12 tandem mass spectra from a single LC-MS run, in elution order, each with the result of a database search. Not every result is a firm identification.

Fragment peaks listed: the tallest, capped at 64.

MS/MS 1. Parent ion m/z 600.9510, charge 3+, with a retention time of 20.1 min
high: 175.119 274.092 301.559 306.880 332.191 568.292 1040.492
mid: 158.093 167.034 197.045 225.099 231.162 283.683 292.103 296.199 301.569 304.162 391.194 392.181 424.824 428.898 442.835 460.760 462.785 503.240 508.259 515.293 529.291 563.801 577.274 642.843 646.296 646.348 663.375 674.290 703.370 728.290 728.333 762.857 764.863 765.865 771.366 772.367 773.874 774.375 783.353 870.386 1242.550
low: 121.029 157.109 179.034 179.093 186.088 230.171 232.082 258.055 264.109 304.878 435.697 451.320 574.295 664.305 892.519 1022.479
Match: [TMTpro]-RSNGLSHS[Phospho]WSER picked at isotope +1 [0.45]
Assigned peaks: [(175.119, "y1 +R"), (304.162, "y2 +E"), (391.194, "y3 +S"), (577.274, "y4 +W"), (231.162, "b1++ +[TMTpro]-R"), (157.109, "y1-H2O"), (158.093, "y1-NH3"), (646.296, "y5-H3PO4"), (783.353, "y6-H3PO4"), (392.181, "y6-H3PO4++"), (870.386, "y7-H3PO4"), (435.697, "y7-H3PO4++"), (1040.492, "y9-H3PO4")]

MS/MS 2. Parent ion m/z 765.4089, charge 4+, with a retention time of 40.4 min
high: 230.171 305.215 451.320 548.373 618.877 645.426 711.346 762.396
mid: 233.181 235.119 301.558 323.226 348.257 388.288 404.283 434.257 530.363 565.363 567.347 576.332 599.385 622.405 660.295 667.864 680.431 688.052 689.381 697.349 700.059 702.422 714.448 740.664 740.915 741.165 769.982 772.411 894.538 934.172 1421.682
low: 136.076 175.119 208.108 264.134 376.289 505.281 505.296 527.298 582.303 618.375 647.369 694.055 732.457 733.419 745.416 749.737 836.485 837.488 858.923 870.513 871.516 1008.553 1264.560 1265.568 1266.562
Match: [TMTpro]-EAAADTSGREEPPTPK[TMTpro]S[Phospho]PPK[TMTpro] picked at isotope +1 [0.95]
Share of listed intensity explained: 50%
Protein match: Formin-like protein 1 (Fmnl1, Q9JL26)
Organism: Mus musculus
Residues the ladder does not order: T6-R9, P12-T14, P15-S17
Assigned peaks: [(451.320, "y1 +K[TMTpro]"), (548.373, "y2 +P"), (645.426, "y3 +P"), (434.257, "b1 +[TMTpro]-E"), (505.296, "b2 +A"), (576.332, "b3 +A"), (647.369, "b4 +A"), (762.396, "b5 +D"), (582.303, "b9++"), (1421.682, "b11 +EE"), (711.346, "b11++"), (858.923, "b14++ +PPT"), (530.363, "y2-H2O"), (714.448, "y4-H3PO4"), (622.405, "y6-H3PO4++"), (769.982, "y9-H3PO4++"), (740.664, "precursor-H3PO4++++"), (305.215, "intact tag"), (740.915, "precursor-H3PO4++++ iso1"), (741.165, "precursor-H3PO4++++ iso2")]

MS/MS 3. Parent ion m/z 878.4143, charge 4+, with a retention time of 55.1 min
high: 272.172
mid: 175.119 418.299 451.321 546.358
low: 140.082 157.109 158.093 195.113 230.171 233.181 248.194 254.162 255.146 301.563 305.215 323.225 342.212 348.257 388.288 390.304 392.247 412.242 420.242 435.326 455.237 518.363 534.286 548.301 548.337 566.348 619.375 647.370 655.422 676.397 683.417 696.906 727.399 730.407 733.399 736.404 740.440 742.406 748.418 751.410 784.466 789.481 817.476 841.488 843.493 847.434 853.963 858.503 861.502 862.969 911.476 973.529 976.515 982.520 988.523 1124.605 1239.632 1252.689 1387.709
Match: [TMTpro]-LQHTGPADDGATRS[Phospho]PS[Phospho]IDS[Phospho]IQK[TMTpro]DPR [0.65]; else [TMTpro]-LQHTGPADDGAT[Phospho]RSPS[Phospho]IDS[Phospho]IQK[TMTpro]DPR [0.10]; else [TMTpro]-LQHTGPADDGAT[Phospho]RS[Phospho]PSIDS[Phospho]IQK[TMTpro]DPR [0.05]; else [TMTpro]-LQHTGPADDGAT[Phospho]RS[Phospho]PS[Phospho]IDSIQK[TMTpro]DPR [0.05]
The peaks do not settle the modification site.
Protein match: Plakophilin-4 (Pkp4, Q68FH0)
Organism: Mus musculus
Assigned peaks, assuming the first: [(175.119, "y1 +R"), (272.172, "y2 +P"), (418.299, "b1 +[TMTpro]-L"), (546.358, "b2 +Q"), (683.417, "b3 +H"), (342.212, "b3++"), (784.466, "b4 +T"), (841.488, "b5 +G"), (1124.605, "b8 +PAD"), (1239.632, "b9 +D"), (157.109, "y1-H2O"), (158.093, "y1-NH3"), (254.162, "y2-H2O"), (255.146, "y2-NH3"), (412.242, "b5-H2O++"), (847.434, "b14-H3PO4++"), (390.304, "a1"), (518.363, "a2"), (655.422, "a3"), (548.337, "internal K[TMTpro]D"), (676.397, "internal QK[TMTpro]D"), (789.481, "internal IQK[TMTpro]D"), (305.215, "intact tag")]

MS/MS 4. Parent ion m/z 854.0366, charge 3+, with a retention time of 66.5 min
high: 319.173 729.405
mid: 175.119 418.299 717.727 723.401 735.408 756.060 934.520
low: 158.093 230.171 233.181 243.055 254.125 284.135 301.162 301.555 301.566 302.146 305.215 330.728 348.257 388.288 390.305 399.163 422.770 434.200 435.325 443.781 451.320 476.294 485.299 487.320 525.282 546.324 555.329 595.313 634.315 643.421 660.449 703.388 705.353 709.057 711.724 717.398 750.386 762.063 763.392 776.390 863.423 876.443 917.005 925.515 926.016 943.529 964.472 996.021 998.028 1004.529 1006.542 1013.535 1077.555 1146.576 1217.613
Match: [TMTpro]-LS[Phospho]RS[Phospho]RT[Phospho]AS[Phospho]LTSAASIDGSR [0.95]
Error: +0.8 ppm
Share of listed intensity explained: 40%
Protein match: Protein NDRG2 (Ndrg2, Q9QYG0)
Organism: Mus musculus
Residues the ladder does not order: S2-S8, S14-I15, G17-S18
Assigned peaks: [(175.119, "y1 +R"), (319.173, "y3 +GS"), (434.200, "y4 +D"), (634.315, "y6 +SI"), (705.353, "y7 +A"), (776.390, "y8 +A"), (863.423, "y9 +S"), (964.472, "y10 +T"), (1077.555, "y11 +L"), (418.299, "b1 +[TMTpro]-L"), (158.093, "y1-NH3"), (301.162, "y3-H2O"), (302.146, "y3-NH3"), (1146.576, "y12-H3PO4"), (1217.613, "y13-H3PO4"), (487.320, "b2-H3PO4"), (643.421, "b3-H3PO4"), (390.305, "a1"), (305.215, "intact tag")]

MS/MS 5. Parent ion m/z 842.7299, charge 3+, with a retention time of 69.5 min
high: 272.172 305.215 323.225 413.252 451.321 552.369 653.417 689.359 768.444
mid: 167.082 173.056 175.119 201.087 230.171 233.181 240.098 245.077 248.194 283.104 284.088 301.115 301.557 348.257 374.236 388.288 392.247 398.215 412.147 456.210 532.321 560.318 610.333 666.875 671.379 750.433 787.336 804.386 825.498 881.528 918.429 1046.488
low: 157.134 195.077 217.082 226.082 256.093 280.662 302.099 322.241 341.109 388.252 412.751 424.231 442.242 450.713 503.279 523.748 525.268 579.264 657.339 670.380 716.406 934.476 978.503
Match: [TMTpro]-S[Phospho]WEDNQQGDEALDTTK[TMTpro] picked at isotope +1 [0.98]
Share of listed intensity explained: 40%
Protein match: Testican-2 (Spock2, Q9ER58)
Organism: Mus musculus
Residues the ladder does not order: S1-E3, D4-A11
Assigned peaks: [(451.321, "y1 +K[TMTpro]"), (552.369, "y2 +T"), (653.417, "y3 +T"), (768.444, "y4 +D"), (881.528, "y5 +L"), (787.336, "b3 +[TMTpro]-S[Phospho]WE"), (750.433, "y4-H2O"), (560.318, "b2-H3PO4"), (689.359, "b3-H3PO4"), (804.386, "b4-H3PO4"), (918.429, "b5-H3PO4"), (1046.488, "b6-H3PO4"), (284.088, "internal GDE-H2O"), (301.115, "internal QGD"), (302.099, "internal GDE"), (305.215, "intact tag")]

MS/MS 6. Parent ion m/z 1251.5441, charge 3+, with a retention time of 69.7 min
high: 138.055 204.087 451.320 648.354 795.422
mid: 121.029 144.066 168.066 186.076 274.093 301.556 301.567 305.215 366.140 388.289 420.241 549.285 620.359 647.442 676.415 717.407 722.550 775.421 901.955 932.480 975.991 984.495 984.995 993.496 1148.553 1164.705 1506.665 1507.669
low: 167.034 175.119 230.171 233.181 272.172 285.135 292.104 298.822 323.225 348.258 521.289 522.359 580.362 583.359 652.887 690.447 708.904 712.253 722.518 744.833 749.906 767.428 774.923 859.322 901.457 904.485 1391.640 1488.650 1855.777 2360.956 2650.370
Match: [TMTpro]-DEVFHTDQDDPS[Phospho]SS[Phospho]DDEGM[Oxidation]PYTRPVK[TMTpro] picked at isotope +1 [0.35]; else [TMTpro]-DEVFHTDQDDPS[Phospho]S[Phospho]SDDEGM[Oxidation]PYTRPVK[TMTpro] picked at isotope +1 [0.30]; else [TMTpro]-DEVFHTDQDDPSS[Phospho]S[Phospho]DDEGM[Oxidation]PYTRPVK[TMTpro] picked at isotope +1 [0.20]
The peaks do not settle the modification site.
Protein match: WD repeat-containing protein 44 (Wdr44, Q6NVE8)
Organism: Mus musculus
Assigned peaks, assuming the first: [(451.320, "y1 +K[TMTpro]"), (647.442, "y3 +PV"), (1164.705, "y7"), (2360.956, "y17"), (420.241, "b1 +[TMTpro]-D"), (549.285, "b2 +E"), (648.354, "b3 +V"), (795.422, "b4 +F"), (932.480, "b5 +H"), (1148.553, "b7 +TD"), (1391.640, "b9 +QD"), (1506.665, "b10 +D"), (1488.650, "b10-H2O"), (744.833, "b10-H2O++"), (521.289, "a2"), (620.359, "a3"), (767.428, "a4"), (904.485, "a5"), (305.215, "intact tag"), (1507.669, "b10 iso1")]

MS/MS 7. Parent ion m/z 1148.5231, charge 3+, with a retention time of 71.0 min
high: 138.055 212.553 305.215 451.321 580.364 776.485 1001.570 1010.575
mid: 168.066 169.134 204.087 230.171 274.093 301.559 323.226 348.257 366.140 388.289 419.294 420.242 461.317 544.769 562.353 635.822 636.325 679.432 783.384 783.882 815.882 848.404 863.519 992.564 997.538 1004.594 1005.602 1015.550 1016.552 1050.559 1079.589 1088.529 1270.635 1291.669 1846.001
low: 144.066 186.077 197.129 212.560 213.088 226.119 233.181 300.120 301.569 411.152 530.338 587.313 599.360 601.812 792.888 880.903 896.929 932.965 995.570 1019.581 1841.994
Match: [TMTpro]-DENERAS[Phospho]LS[Phospho]PM[Oxidation]DEPVPDSESPVEK[TMTpro] picked at isotope +2 [0.90]
Share of listed intensity explained: 33%
Protein match: Microtubule-associated protein 1B (Map1b, P14873)
Organism: Mus musculus
Residues the ladder does not order: E2-V15, P16-D17
Assigned peaks: [(451.321, "y1 +K[TMTpro]"), (580.364, "y2 +E"), (679.432, "y3 +V"), (776.485, "y4 +P"), (863.519, "y5 +S"), (992.564, "y6 +E"), (1079.589, "y7 +S"), (1291.669, "y9 +PD"), (420.242, "b1 +[TMTpro]-D"), (562.353, "y2-H2O"), (1088.529, "b7-H3PO4"), (544.769, "b7-H3PO4++"), (300.120, "internal PDS"), (305.215, "intact tag")]

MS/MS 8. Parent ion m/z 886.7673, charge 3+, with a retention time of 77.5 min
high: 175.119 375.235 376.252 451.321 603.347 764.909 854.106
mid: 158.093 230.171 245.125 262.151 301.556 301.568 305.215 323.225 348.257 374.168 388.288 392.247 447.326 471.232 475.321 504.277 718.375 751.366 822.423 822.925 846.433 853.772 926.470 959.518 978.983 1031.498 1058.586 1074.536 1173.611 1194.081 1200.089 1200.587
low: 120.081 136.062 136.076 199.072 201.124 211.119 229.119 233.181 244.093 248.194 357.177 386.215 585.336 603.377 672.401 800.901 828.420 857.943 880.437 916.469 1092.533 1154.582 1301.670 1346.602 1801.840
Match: [TMTpro]-AVQS[Phospho]EDDARQDVIQDVEISR picked at isotope +1 [0.99]
Share of listed intensity explained: 73%
Protein match: MAP kinase-activating death domain protein (Madd, Q80U28)
Organism: Mus musculus
Residues the ladder does not order: S4-D6, A8-R9
Assigned peaks: [(175.119, "y1 +R"), (262.151, "y2 +S"), (375.235, "y3 +I"), (504.277, "y4 +E"), (603.347, "y5 +V"), (718.375, "y6 +D"), (846.433, "y7 +Q"), (959.518, "y8 +I"), (1058.586, "y9 +V"), (1173.611, "y10 +D"), (1301.670, "y11 +Q"), (764.909, "y13++ +AR"), (822.423, "y14++ +D"), (376.252, "b1 +[TMTpro]-A"), (475.321, "b2 +V"), (603.377, "b3 +Q"), (158.093, "y1-NH3"), (245.125, "y2-NH3"), (585.336, "y5-H2O"), (828.420, "y7-H2O"), (1092.533, "y19-H3PO4++"), (672.401, "b4-H3PO4"), (916.469, "b6-H3PO4"), (1031.498, "b7-H3PO4"), (751.366, "b11-H3PO4++"), (800.901, "b12-H3PO4++"), (978.983, "b15-H3PO4++"), (348.257, "a1"), (447.326, "a2"), (853.772, "precursor-H3PO4+++"), (201.124, "internal IS"), (229.119, "internal VE"), (244.093, "internal QD"), (357.177, "internal IQD"), (471.232, "internal DARQ"), (305.215, "intact tag"), (822.925, "y14++ iso1"), (854.106, "precursor-H3PO4+++ iso1")]

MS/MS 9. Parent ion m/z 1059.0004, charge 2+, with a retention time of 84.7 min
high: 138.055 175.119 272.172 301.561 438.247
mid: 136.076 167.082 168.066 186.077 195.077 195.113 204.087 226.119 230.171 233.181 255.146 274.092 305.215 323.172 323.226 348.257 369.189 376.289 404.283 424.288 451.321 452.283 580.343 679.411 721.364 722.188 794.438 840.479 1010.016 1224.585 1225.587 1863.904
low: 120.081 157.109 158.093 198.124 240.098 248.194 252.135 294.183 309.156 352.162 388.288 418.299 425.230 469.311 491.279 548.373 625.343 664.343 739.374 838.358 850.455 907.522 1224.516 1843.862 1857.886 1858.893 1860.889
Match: [TMTpro]-FQVDISSSEGPEPS[Phospho]PR picked at isotope +1 [0.95]
Share of listed intensity explained: 41%
Protein match: Serine/threonine-protein kinase BRSK1 (Brsk1, Q5RJI5)
Organism: Mus musculus
Residues the ladder does not order: S6-S14
Assigned peaks: [(175.119, "y1 +R"), (272.172, "y2 +P"), (452.283, "b1 +[TMTpro]-F"), (580.343, "b2 +Q"), (679.411, "b3 +V"), (794.438, "b4 +D"), (907.522, "b5 +I"), (157.109, "y1-H2O"), (158.093, "y1-NH3"), (255.146, "y2-NH3"), (438.247, "y4-H3PO4"), (664.343, "y6-H3PO4"), (721.364, "y7-H3PO4"), (1224.585, "y12-H3PO4"), (424.288, "a1"), (120.081, "imm. F"), (305.215, "intact tag"), (1225.587, "y12-H3PO4 iso1")]

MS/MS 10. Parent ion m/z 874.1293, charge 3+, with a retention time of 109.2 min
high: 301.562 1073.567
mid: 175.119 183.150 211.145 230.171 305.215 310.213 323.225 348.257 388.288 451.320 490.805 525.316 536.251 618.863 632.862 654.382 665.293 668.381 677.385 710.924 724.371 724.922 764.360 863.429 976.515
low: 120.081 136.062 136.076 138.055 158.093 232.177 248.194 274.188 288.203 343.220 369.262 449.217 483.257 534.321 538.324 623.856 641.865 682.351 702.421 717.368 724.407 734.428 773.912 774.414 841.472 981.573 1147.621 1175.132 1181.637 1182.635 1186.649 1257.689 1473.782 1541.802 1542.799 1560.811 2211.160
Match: [TMTpro]-K[TMTpro]QDS[Phospho]SQAIPLVVESC[Carbamidomethyl]IR picked at isotope +2 [0.35]; else [TMTpro]-K[TMTpro]QDSS[Phospho]QAIPLVVESC[Carbamidomethyl]IR picked at isotope +2 [0.25]
The peaks do not settle the modification site.
Assigned peaks, assuming the first: [(175.119, "y1 +R"), (288.203, "y2 +I"), (369.262, "b1++ +[TMTpro]-K[TMTpro]"), (490.805, "b3++ +QD"), (717.368, "b7++"), (773.912, "b8++ +I"), (158.093, "y1-NH3"), (525.316, "b4-H3PO4++"), (632.862, "b6-H3PO4++"), (668.381, "b7-H3PO4++"), (724.922, "b8-H3PO4++"), (310.213, "internal PLV"), (538.324, "internal PLVVE"), (305.215, "intact tag"), (774.414, "b8++ iso1")]

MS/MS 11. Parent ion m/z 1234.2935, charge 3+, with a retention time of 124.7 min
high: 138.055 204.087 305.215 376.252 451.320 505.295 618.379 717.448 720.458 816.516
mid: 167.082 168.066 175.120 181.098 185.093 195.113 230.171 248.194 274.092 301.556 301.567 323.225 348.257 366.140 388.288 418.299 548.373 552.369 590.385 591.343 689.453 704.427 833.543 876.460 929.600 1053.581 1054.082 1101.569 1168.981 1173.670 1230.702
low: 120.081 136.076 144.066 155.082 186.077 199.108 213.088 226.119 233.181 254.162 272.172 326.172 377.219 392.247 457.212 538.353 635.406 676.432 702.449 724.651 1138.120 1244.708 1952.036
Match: [TMTpro]-AELVVIEDAAT[Phospho]PREPAPLN[Deamidated]GS[Phospho]AAELPATK[TMTpro] picked at isotope +1 [0.90]
Share of listed intensity explained: 55%
Protein match: Paralemmin-1 (Palm, Q9Z0P4)
Organism: Mus musculus
Residues the ladder does not order: E7-D8, A10-E24, P26-A27
Assigned peaks: [(451.320, "y1 +K[TMTpro]"), (552.369, "y2 +T"), (720.458, "y4 +PA"), (833.543, "y5 +L"), (376.252, "b1 +[TMTpro]-A"), (505.295, "b2 +E"), (618.379, "b3 +L"), (717.448, "b4 +V"), (816.516, "b5 +V"), (929.600, "b6 +I"), (1173.670, "b8 +ED"), (1244.708, "b9 +A"), (702.449, "y4-H2O"), (1230.702, "y10-H3PO4"), (1053.581, "y18-H3PO4++"), (348.257, "a1"), (590.385, "a3"), (689.453, "a4"), (254.162, "internal PR"), (326.172, "internal PLN[Deamidated]"), (305.215, "intact tag"), (1054.082, "y18-H3PO4++ iso1")]

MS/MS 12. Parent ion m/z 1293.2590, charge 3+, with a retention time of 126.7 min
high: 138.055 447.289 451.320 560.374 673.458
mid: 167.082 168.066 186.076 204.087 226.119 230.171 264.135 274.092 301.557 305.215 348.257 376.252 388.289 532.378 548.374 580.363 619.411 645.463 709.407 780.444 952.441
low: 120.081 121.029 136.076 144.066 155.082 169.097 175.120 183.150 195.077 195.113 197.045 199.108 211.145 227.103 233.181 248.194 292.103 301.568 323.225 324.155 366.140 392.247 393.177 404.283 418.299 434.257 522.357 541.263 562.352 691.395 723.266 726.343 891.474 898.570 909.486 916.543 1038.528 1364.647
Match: [TMTpro]-AALIPAGLSDGQFYS[Phospho]PPESEAGS[Phospho]EEEAEEK[TMTpro] picked at isotope +1 [0.40]; else [TMTpro]-AALIPAGLS[Phospho]DGQFYSPPESEAGS[Phospho]EEEAEEK[TMTpro] picked at isotope +1 [0.25]; else [TMTpro]-AALIPAGLSDGQFY[Phospho]SPPESEAGS[Phospho]EEEAEEK[TMTpro] picked at isotope +1 [0.05]; else [TMTpro]-AALIPAGLSDGQFYS[Phospho]PPES[Phospho]EAGSEEEAEEK[TMTpro] picked at isotope +1 [0.05]
The peaks do not settle the modification site.
Assigned peaks, assuming the first: [(451.320, "y1 +K[TMTpro]"), (580.363, "y2 +E"), (709.407, "y3 +E"), (780.444, "y4 +A"), (909.486, "y5 +E"), (1038.528, "y6 +E"), (376.252, "b1 +[TMTpro]-A"), (447.289, "b2 +A"), (560.374, "b3 +L"), (673.458, "b4 +I"), (898.570, "b7 +PAG"), (562.352, "y2-H2O"), (691.395, "y3-H2O"), (891.474, "y5-H2O"), (1364.647, "y10-H3PO4"), (952.441, "y15-H3PO4++"), (348.257, "a1"), (532.378, "a3"), (645.463, "a4"), (169.097, "internal PA"), (183.150, "internal IP-CO"), (195.113, "internal PP"), (199.108, "internal PE-CO"), (211.145, "internal IP"), (226.119, "internal PAG"), (227.103, "internal PE"), (324.155, "internal PPE"), (541.263, "internal PAGLSD"), (120.081, "imm. F"), (136.076, "imm. Y"), (305.215, "intact tag")]

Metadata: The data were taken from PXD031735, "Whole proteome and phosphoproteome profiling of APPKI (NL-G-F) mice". Derived from Mus musculus. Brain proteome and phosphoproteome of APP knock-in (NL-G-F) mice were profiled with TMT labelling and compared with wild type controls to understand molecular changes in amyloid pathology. Brains lysed, digested, labeled with 16 TMT tags and pooled; basic pH RP fractionation, 95% phosphopeptide enrichment and 5% whole proteome; nano-LC 2.5 h (proteome) or 4 h (phospho) gradient on Q Exactive HF. Conditions of this sample: material: brain. enzyme=trypsin. Fragmentation: HCD; instrument: Q Exactive HF.